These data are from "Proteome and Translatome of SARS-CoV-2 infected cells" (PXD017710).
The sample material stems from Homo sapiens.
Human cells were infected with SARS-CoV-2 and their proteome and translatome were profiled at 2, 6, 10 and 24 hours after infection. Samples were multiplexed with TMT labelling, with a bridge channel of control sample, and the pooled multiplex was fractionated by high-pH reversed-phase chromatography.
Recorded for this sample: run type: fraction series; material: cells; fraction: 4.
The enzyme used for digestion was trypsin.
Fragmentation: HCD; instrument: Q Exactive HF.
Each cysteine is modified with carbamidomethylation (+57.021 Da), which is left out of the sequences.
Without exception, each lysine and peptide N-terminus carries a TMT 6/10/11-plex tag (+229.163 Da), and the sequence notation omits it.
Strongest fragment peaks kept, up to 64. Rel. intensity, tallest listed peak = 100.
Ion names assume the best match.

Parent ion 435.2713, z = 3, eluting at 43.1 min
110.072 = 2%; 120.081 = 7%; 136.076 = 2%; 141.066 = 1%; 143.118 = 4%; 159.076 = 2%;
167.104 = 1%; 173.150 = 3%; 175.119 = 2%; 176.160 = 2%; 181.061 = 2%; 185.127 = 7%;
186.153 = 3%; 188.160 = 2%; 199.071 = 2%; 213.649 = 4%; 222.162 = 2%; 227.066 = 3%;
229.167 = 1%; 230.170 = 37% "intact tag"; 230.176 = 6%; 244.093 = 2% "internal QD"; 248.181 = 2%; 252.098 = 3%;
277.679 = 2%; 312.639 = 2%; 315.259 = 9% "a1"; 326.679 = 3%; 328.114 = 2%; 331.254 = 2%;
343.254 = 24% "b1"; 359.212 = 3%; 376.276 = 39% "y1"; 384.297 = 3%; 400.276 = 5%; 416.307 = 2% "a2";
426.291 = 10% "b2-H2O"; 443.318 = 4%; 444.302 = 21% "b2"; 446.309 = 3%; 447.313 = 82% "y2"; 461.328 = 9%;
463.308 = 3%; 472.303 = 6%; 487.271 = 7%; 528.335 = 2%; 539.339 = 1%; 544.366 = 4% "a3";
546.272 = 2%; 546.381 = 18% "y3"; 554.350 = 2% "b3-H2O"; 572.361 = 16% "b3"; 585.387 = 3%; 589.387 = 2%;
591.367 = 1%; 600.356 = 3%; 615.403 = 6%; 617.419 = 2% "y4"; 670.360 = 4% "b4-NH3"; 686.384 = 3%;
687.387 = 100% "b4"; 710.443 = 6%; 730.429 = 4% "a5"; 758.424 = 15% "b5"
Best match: LTQDAVAK (very strong)
Modified residues: only the fixed ones | Chemical formula: C52[13C]8H104N12[15N]2O17 | Calculated mass: 1302.7913 Da | Intensity explained: 73% | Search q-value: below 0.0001 | Taxon: Homo sapiens | Measured neutral mass: 1302.792 Da